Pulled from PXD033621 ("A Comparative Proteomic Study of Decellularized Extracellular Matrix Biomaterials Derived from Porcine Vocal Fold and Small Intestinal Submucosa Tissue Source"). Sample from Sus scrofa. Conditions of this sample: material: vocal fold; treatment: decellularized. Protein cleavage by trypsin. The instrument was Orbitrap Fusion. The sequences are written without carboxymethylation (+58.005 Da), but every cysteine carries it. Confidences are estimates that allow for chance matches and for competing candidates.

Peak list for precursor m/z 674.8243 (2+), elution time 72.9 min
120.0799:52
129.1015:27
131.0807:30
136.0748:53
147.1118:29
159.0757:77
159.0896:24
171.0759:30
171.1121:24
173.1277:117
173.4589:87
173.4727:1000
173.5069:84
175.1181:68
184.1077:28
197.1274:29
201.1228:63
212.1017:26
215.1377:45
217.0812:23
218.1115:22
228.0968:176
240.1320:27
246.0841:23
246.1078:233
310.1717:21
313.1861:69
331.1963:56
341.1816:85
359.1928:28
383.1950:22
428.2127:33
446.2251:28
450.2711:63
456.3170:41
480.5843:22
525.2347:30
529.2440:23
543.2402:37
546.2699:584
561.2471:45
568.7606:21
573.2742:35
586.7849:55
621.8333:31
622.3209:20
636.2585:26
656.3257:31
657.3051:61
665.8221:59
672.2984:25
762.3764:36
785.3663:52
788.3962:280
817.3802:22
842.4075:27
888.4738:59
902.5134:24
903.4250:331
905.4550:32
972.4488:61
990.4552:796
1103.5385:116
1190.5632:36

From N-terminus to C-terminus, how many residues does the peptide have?
Residues: 12.

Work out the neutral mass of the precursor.
1347.634 Da, the result of (m/z minus 1.00728) times 2.

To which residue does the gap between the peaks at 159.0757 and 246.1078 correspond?
Subtraction gives 87.0321, which matches the residue mass of serine (S) (87.0320).

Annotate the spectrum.
- y1 +R, 175.1181
- y4 +PCL, 546.2699
- y6 +LE, 788.3962
- y7 +D, 903.4250
- y8 +S, 990.4552
- y9 +L, 1103.5385
- y10 +S, 1190.5632
- b2 +TG, 159.0757
- b3 +S, 246.1078
- b4 +L, 359.1928
- b5 +S, 446.2251
- b6 +D, 561.2471
- y4-NH3, 529.2440
- y5-H2O, 657.3051
- y8-H2O, 972.4488
- y10-H2O²⁺, 586.7849
- b3-H2O, 228.0968
- b4-H2O, 341.1816
- b5-H2O, 428.2127
- b6-H2O, 543.2402
- b7-H2O, 656.3257
- b8-H2O, 785.3663
- a2, 131.0807
- a3, 218.1115
- a4, 331.1963
- prec-H2O²⁺, 665.8221
- int. SL-CO, 173.1277
- int. SL, 201.1228

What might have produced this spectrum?
TGSLSDLEPCLR
Posterior probability: 99%
Alternatives: nothing close

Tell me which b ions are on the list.
b2, b3, b4, b5 and b6.